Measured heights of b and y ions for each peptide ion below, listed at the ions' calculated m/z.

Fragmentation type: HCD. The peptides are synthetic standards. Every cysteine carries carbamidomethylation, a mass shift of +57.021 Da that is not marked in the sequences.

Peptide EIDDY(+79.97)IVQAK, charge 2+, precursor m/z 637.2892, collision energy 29
147.113 [33] = y1
218.150 [34] = y2
243.134 [19] = b2
346.208 [32] = y3
445.277 [39] = y4
458.712 [18] = y7++
516.226 [27] = y8++
558.361 [22] = y5
801.391 [30] = y6
916.418 [30] = y7
1031.444 [100] = y8

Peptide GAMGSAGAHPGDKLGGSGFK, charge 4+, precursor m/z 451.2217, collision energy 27
129.066 [24] = b2
147.113 [14] = y1
260.106 [5] = b3
317.128 [4] = b4
333.184 [8] = y7++
354.857 [15] = y11+++
397.232 [5] = y8++
400.544 [3] = y12+++
443.230 [19] = y14+++
466.909 [39] = y15+++
483.256 [4] = y10++
495.256 [10] = y5
495.920 [35] = y16+++
514.927 [96] = y17+++
531.783 [80] = y11++
552.278 [53] = y6
558.607 [13] = y18+++
600.312 [27] = y12++
635.831 [10] = y13++
664.341 [98] = y14++
665.362 [40] = y7
699.860 [100] = y15++
743.376 [24] = y16++
771.887 [82] = y17++
793.457 [4] = y8
965.505 [5] = y10
1062.558 [37] = y11

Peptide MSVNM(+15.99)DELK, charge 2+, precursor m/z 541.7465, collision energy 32
147.113 [32] = y1
219.080 [52] = b2
260.197 [19] = y2
318.148 [4] = b3
383.176 [6] = y6++
389.239 [6] = y3
432.710 [13] = y7++
476.226 [6] = y8++
504.266 [11] = y4
651.302 [12] = y5
765.345 [98] = y6
864.413 [56] = y7
951.445 [100] = y8

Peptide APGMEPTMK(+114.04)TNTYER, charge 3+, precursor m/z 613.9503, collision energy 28
169.097 [20] = b2
175.119 [29] = y1
226.119 [14] = b3
304.162 [14] = y2
357.159 [9] = b4
467.225 [22] = y3
486.202 [22] = b5
513.254 [22] = y7++
568.273 [42] = y4
578.774 [16] = y8++
677.825 [89] = y10++
682.315 [57] = y5
742.346 [16] = y11++
783.363 [100] = y6
815.343 [16] = b8
836.377 [44] = y13++
884.903 [11] = y14++
1025.501 [23] = y7
1354.642 [10] = y10

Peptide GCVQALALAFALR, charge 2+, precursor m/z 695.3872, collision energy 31
175.119 [14] = y1
218.059 [64] = b2
288.203 [7] = y2
317.128 [22] = b3
359.240 [12] = y3
445.186 [5] = b4
506.309 [25] = y4
516.224 [16] = b5
577.346 [44] = y5
629.308 [8] = b6
666.876 [2] = y12++
690.430 [49] = y6
700.345 [7] = b7
761.467 [100] = y7
813.429 [3] = b8
874.551 [84] = y8
884.466 [2] = b9
945.588 [100] = y9
1073.647 [71] = y10
1172.715 [18] = y11

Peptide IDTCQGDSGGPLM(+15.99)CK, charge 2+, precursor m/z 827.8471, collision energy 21
147.113 [7] = y1
229.118 [10] = b2
307.143 [59] = y2
330.166 [10] = b3
454.179 [40] = y3
490.197 [14] = b4
567.263 [4] = y4
583.252 [3] = y11++
618.255 [29] = b5
663.268 [37] = y12++
664.316 [30] = y5
675.277 [6] = b6
713.792 [100] = y13++
721.337 [29] = y6
771.305 [16] = y14++
778.359 [36] = y7
790.304 [31] = b7
865.391 [49] = y8
877.336 [14] = b8
934.357 [10] = b9
980.418 [19] = y9
991.379 [17] = b10
1037.439 [79] = y10
1165.498 [33] = y11
1201.515 [17] = b12
1325.528 [10] = y12
1348.551 [26] = b13
1426.576 [6] = y13
1508.581 [4] = b14

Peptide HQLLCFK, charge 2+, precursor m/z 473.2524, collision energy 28
147.113 [29] = y1
266.125 [65] = b2
294.181 [28] = y2
326.665 [5] = b5++
379.209 [14] = b3
404.723 [3] = y6++
454.212 [34] = y3
492.293 [27] = b4
567.296 [30] = y4
652.324 [29] = b5
680.380 [100] = y5
799.392 [16] = b6
808.439 [91] = y6

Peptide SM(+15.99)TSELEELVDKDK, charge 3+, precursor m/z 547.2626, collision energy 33
147.113 [17] = y1
195.621 [6] = y3++
235.075 [51] = b2
262.140 [27] = y2
302.669 [9] = y5++
336.122 [13] = b3
359.211 [14] = y6++
390.235 [38] = y3
423.732 [5] = y7++
488.253 [3] = y8++
505.262 [82] = y4
544.795 [21] = y9++
552.197 [12] = b5
604.330 [100] = y5
609.317 [18] = y10++
652.833 [39] = y11++
665.281 [9] = b6
703.357 [72] = y12++
717.414 [60] = y6
776.874 [5] = y13++
794.324 [7] = b7
846.457 [51] = y7
923.366 [6] = b8
975.499 [45] = y8
1088.583 [24] = y9
1217.626 [8] = y10
1304.658 [5] = y11